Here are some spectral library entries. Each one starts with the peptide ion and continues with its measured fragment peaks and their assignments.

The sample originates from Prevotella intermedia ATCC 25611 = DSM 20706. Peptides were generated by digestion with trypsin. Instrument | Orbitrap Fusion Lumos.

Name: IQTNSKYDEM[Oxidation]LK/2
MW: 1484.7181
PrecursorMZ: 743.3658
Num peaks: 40
129.102 54 y1-H2O
130.086 15 y1-NH3
131.118 50
147.113 31 y1
171.076 13
210.738 12
214.155 13 a2
216.133 13 int. SK
225.124 20 b2-NH3
242.150 100 b2
245.350 13
264.055 14
343.196 18 b3
472.277 24 y4-CH4SO
528.279 25
536.276 18 y4
587.302 18 y5-CH4SO
590.383 13
590.798 23 y10-CH4SO 2+
622.791 25 y10 2+
623.295 27 y10 2+ 13C
645.818 28
646.319 35
651.301 24 y5
654.829 21
677.815 22 y11-H2O 2+
678.313 24 y11-NH3 2+
678.812 26 y11-NH3 2+ 13C
702.366 24
711.369 69 prec-CH4SO 2+
734.363 20 prec-H2O 2+
750.364 25 y6-CH4SO
814.364 33 y6
878.466 18 y7-CH4SO
965.497 18 y8-CH4SO
1029.492 32 y8
1079.525 44
1143.535 31 y9
1180.585 61 y10-CH4SO
1244.577 49 y10
Posterior probability: 0.99

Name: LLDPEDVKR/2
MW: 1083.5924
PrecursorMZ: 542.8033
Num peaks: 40
86.094 4
86.097 63 L/I immonium
129.103 8
130.087 5
138.056 9
145.062 8
147.114 9
159.093 7
175.120 15 y1
178.243 5
199.182 61 a2
201.124 3 int. LD-CO
202.055 4
213.089 3 int. DP
227.177 21 b2
229.120 5 int. LD
232.094 3
240.136 3
246.125 4
246.183 3
303.216 3 y2
342.133 3 int. DPE
342.205 14 b3
372.209 51 y6 2+
402.286 10 y3
419.188 3
427.702 5
429.723 11 y7 2+
517.314 11 y4
521.279 6
604.318 9
646.357 10 y5
668.317 10
726.390 4 y6-NH3
743.411 100 y6
790.397 4
830.505 3
858.439 44 y7
869.425 6
971.523 7 y8
Posterior probability: 0.99

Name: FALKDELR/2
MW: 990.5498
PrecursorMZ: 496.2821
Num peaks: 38
82.586 7
84.080 16 K-NH3 immonium
86.094 8
86.096 100 L/I immonium
97.642 7
99.935 9
110.655 8
120.080 79 F immonium
123.517 7
125.296 8
126.200 7
129.102 63
130.086 10
136.076 10
137.464 7
147.112 18
157.133 14
171.149 31
175.119 17 y1
187.144 13
191.117 49 a2
199.144 13
199.180 24
219.113 40 b2
242.186 12 int. LK
274.188 12
276.986 8
288.203 28 y2
330.687 20 y5 2+
387.230 30 y6 2+
417.246 25 y3
422.749 26 y7 2+
532.273 61 y4
660.368 63 y5
749.383 41
773.452 57 y6
791.415 24
844.483 10 y7
Posterior probability: 0.99

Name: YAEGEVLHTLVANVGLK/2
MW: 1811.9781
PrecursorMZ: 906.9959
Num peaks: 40
129.102 26 y1-H2O
130.086 17 y1-NH3
136.076 38 Y immonium
147.113 49 y1
178.242 20
207.113 38 a2
235.108 45 b2
260.197 21 y2
286.141 12 int. GEV
316.114 17 int. EGE
317.219 59 y3
364.152 14 b3
416.287 24 y4
421.172 15 b4
517.312 15 y10-H2O 2+
522.221 13 a5
526.320 15 y10 2+
530.331 30 y5
532.204 13 b5-H2O
550.216 20 b5
601.368 38 y6
649.284 26 b6
700.436 23 y7
725.425 15 y14 2+
789.947 18 y15 2+
813.521 32 y8
871.432 14 a8
897.993 23 prec-H2O 2+
899.428 24 b8
914.568 77 y9
1000.474 22 b9
1033.616 18 y10-H2O
1051.627 100 y10
1095.550 14 b10-H2O
1113.560 22 b10
1164.712 52 y11
1212.627 25 b11
1263.782 21 y12
1397.706 19 b13
1496.770 11 b14
Posterior probability: 0.99